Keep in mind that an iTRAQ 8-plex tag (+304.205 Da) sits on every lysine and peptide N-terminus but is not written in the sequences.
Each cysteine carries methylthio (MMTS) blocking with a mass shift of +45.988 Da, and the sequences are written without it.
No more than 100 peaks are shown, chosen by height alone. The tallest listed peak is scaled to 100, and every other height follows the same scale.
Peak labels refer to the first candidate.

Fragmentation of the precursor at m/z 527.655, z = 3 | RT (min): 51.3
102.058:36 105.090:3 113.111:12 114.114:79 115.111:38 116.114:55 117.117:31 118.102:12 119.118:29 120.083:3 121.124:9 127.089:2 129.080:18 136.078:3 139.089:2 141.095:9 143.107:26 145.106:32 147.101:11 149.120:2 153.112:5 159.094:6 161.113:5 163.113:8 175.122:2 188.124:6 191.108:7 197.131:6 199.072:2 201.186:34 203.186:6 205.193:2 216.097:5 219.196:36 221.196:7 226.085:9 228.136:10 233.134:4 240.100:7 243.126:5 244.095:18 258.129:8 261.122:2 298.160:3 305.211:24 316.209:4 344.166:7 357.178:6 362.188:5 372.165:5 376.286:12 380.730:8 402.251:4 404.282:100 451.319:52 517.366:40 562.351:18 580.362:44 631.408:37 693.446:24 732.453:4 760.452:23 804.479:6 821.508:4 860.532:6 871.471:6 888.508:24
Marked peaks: 451.319: y1 +K | 580.362: y2 +E | 693.446: y3 +L | 821.508: y4 +Q | 404.282: b1 +V | 517.366: b2 +I | 631.408: b3 +N | 760.452: b4 +E | 888.508: b5 +Q | 562.351: y2-H2O | 804.479: y4-NH3 | 402.251: y4-H2O 2+ | 376.286: a1 | 732.453: a4 | 216.097: int. NE-CO | 226.085: int. NE-H2O | 228.136: int. IN | 244.095: int. NE | 357.178: int. INE | 305.211: cleaved tag | 113.111: tag reporter | 114.114: tag reporter | 115.111: tag reporter | 116.114: tag reporter | 117.117: tag reporter | 118.102: tag reporter | 119.118: tag reporter
Interpretation: VINEQLEK (99%)
Modified residues: only the fixed ones
Molecular formula: C56[13C]14H121N17[15N]2O21
Intensity explained: 67%
Backbone bonds with an ion: 7 of 7
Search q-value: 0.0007

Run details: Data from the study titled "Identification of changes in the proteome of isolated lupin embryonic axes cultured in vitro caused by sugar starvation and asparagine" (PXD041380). Species in the dataset: Lupinus albus and Lupinus mutabilis. The peptides result from digestion with trypsin. The instrument was Q Exactive.